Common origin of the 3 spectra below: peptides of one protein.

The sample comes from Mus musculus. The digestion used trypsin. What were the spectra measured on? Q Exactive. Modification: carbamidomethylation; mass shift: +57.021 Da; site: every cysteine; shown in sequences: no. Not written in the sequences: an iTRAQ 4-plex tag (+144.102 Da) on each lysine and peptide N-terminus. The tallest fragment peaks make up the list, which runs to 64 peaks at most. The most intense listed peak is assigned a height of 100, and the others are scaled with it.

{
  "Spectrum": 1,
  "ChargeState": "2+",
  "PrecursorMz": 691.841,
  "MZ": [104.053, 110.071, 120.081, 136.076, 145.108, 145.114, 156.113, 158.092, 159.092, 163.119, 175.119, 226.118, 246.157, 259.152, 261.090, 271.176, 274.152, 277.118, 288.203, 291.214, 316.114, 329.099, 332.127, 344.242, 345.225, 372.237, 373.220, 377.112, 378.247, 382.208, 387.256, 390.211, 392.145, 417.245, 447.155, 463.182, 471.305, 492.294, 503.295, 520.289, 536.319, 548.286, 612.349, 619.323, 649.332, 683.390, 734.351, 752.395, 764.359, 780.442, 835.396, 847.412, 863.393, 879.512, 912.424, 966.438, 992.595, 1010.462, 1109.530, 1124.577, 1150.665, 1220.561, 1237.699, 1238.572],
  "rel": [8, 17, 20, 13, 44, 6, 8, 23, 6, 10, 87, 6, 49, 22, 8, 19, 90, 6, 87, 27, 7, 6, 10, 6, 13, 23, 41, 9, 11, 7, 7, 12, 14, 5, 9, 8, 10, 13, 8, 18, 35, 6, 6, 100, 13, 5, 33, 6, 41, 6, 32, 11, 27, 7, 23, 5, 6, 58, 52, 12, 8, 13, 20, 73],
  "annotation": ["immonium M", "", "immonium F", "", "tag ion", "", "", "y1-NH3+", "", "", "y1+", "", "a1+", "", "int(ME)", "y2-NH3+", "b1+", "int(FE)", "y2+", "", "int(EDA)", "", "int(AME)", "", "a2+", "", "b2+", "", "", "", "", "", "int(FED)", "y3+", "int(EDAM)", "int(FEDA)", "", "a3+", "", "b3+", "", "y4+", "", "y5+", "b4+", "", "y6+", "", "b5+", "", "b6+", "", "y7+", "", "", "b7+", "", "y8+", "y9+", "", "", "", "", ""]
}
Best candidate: EVFEDAMEIR (prob. 99%)

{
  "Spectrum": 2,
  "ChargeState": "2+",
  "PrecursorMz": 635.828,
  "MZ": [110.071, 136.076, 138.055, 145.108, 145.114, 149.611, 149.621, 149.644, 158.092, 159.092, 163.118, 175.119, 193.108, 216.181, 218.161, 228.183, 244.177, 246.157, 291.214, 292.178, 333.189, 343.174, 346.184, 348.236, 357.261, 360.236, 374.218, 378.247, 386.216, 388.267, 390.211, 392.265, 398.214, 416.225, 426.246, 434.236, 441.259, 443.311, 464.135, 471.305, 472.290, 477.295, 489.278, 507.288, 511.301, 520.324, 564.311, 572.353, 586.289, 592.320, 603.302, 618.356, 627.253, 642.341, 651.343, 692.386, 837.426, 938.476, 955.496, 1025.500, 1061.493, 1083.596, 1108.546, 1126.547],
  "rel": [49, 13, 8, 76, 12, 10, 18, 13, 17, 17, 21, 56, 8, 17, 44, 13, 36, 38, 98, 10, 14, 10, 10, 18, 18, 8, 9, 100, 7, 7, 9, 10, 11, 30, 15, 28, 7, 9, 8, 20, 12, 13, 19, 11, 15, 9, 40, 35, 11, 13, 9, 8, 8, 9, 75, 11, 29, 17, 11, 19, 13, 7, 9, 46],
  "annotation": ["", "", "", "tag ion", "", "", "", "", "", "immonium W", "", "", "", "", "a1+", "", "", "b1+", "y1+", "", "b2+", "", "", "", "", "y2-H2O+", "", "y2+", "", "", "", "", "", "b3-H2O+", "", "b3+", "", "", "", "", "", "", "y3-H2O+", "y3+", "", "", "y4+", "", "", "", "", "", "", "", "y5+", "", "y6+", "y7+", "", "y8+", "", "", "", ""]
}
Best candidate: TSTWSGESK (prob. 99%)

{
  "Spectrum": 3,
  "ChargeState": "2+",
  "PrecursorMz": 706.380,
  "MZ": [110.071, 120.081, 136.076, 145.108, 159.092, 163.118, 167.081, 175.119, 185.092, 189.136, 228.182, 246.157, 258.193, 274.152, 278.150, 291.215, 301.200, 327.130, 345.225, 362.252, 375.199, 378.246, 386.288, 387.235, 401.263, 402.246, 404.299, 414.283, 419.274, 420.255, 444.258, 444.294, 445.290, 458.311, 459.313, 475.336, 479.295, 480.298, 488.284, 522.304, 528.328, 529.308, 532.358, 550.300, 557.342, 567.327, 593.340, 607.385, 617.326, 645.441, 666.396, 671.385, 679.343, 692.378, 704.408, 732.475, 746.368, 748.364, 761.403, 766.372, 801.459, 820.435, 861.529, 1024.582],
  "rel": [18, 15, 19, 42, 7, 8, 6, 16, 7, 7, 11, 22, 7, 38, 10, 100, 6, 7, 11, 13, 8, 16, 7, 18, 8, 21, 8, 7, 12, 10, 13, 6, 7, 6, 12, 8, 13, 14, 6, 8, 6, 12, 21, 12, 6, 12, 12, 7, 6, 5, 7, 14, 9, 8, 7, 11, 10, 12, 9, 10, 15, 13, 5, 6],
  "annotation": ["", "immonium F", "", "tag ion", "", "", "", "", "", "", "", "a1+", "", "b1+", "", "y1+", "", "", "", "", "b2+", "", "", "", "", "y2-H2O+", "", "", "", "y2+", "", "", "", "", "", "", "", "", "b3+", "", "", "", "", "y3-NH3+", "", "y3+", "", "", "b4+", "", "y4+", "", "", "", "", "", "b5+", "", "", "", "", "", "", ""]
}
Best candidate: ETLEEVFEK (prob. 99%)

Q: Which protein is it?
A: Nucleolin (Ncl, P09405).

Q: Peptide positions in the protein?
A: EVFEDAMEIR (413-422), TSTWSGESK (479-487), ETLEEVFEK (501-509).

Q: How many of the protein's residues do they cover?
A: The peptides include 28 of the 707 residues of the protein (4%).